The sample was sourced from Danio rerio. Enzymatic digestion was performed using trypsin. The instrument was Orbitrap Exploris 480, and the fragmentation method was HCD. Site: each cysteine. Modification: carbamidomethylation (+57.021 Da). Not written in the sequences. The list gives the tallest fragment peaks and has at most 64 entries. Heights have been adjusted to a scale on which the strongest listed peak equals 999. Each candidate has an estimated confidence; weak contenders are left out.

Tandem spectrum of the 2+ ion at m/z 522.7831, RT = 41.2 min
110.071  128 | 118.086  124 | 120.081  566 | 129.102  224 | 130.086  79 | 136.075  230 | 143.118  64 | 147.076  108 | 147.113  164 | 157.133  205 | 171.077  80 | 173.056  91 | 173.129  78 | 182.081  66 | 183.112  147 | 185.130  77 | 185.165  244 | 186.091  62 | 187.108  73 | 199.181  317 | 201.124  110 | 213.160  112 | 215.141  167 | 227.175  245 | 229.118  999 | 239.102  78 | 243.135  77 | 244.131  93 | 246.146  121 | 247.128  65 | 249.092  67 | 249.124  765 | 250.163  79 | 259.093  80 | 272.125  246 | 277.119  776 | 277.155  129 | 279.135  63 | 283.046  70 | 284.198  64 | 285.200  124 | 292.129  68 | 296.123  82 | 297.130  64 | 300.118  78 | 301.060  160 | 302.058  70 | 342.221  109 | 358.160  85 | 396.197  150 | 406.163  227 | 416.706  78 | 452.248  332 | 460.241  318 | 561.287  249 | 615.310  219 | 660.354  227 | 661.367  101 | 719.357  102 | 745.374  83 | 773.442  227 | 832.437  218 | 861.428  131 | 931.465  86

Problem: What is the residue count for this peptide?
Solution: The peptide is 10 residues long.

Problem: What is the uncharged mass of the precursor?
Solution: Subtract 1.00728 from the m/z and multiply the result by 2: 1043.552 Da.

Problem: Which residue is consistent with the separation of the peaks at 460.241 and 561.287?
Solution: The difference is 101.046, which corresponds to threonine (T), residue mass 101.048.

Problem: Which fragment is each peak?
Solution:
147.11 y1
460.24 y4
561.29 y5
660.35 y6
773.44 y7
173.06 b2
272.13 b3
129.10 y1-H2O
130.09 y1-NH3
244.13 a3

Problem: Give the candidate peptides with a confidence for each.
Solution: DGVIVTPSEK
How sure: almost certain

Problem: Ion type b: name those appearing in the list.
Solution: b2 and b3.

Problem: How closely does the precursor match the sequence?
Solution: The m/z calculates to 522.7822, so the error is +1.7 ppm.

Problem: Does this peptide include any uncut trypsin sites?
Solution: No, none.

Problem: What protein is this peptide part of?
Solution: Interleukin enhancer-binding factor 2 homolog (ilf2, Q6NZ06), residues 347 to 356.